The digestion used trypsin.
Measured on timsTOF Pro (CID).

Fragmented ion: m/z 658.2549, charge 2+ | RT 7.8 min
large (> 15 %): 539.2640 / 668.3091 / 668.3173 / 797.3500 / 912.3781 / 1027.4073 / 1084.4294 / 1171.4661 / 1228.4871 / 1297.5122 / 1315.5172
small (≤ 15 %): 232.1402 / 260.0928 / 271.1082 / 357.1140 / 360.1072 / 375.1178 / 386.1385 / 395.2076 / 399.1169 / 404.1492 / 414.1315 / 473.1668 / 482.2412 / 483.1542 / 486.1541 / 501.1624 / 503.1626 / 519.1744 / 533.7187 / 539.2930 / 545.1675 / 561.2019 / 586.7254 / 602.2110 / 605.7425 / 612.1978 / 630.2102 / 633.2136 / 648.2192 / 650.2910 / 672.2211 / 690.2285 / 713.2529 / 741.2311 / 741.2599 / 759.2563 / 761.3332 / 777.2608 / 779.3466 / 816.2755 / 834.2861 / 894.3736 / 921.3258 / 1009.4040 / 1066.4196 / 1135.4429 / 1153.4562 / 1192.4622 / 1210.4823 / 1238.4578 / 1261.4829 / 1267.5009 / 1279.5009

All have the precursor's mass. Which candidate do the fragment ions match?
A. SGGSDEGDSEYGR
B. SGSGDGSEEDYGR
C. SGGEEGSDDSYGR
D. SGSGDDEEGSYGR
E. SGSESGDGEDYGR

D, which is SGSGDDEEGSYGR.

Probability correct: 99%
Peak annotations:
- 232.14: y2
- 395.21: y3
- 482.24: y4
- 539.26: y5
- 668.31: y6
- 797.35: y7
- 912.38: y8
- 1027.41: y9
- 1084.43: y10
- 1171.47: y11
- 1228.49: y12
- 404.15: b5
- 519.17: b6
- 648.22: b7
- 777.26: b8
- 834.29: b9
- 921.33: b10
- 650.29: y6-H2O
- 779.35: y7-H2O
- 894.37: y8-H2O
- 1009.40: y9-H2O
- 1066.42: y10-H2O
- 533.72: y10-H2O(2+)
- 1153.46: y11-H2O
- 1210.48: y12-H2O
- 605.74: y12-H2O(2+)
- 271.11: b4-H2O
- 386.14: b5-H2O
- 501.16: b6-H2O
- 630.21: b7-H2O
- 759.26: b8-H2O
- 816.28: b9-H2O
- 1315.52: precursor
- 260.09: internal SGD
- 360.11: internal DDE
- 375.12: internal SGDD